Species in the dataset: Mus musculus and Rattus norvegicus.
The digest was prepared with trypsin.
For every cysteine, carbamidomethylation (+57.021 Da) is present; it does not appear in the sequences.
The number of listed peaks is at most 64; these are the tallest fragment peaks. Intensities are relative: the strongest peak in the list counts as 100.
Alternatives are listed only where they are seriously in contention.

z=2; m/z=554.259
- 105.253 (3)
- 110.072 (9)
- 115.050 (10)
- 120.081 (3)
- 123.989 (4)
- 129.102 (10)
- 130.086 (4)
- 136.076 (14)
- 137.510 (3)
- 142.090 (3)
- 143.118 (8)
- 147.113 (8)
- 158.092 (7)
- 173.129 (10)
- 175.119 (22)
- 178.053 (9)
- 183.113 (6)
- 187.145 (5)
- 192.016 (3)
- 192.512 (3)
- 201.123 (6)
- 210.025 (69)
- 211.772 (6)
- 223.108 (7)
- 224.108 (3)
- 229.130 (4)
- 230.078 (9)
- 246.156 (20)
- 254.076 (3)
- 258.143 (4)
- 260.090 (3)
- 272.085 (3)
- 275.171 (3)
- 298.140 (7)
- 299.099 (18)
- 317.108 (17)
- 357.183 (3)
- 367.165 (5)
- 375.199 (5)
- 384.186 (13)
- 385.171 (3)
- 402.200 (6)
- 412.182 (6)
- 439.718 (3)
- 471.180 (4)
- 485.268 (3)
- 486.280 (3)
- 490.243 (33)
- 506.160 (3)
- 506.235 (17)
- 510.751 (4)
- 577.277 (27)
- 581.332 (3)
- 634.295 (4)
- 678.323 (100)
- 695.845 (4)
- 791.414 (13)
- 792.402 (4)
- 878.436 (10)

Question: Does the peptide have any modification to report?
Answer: No, none.

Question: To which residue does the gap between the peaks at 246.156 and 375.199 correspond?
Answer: Observed 129.043, residue mass 129.043, matched to glutamate (E).

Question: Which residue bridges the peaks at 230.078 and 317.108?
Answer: Gap: 87.030 | Match: serine (S) | Residue mass: 87.032

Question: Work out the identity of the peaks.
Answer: 175.119 -> y1 +R, 246.156 -> y2 +A, 375.199 -> y3 +E, 506.235 -> y4 +M, 577.277 -> y5 +A, 678.323 -> y6 +T, 791.414 -> y7 +I, 878.436 -> y8 +S, 439.718 -> y8 2+, 115.050 -> b2 +GG, 230.078 -> b3 +D, 317.108 -> b4 +S, 158.092 -> y1-NH3, 229.130 -> y2-NH3, 357.183 -> y3-H2O, 299.099 -> b4-H2O, 412.182 -> b5-H2O, 173.129 -> int SI-CO, 183.113 -> int SI-H2O, 201.123 -> int SI, 260.090 -> int GDS

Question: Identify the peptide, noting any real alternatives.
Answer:
- GGDSITAMEAR (confidence 0.99)

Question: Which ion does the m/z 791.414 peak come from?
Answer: Identity of m/z 791.414: y7 - the last 7 residues (ITAMEAR), charge 1+.

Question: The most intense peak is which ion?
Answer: For m/z 678.323, the assignment is y6: the last 6 residues (TAMEAR), charge 1+.

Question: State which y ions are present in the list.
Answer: y1, y2, y3, y4, y5, y6, y7 and y8.

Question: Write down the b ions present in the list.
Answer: b2, b3 and b4.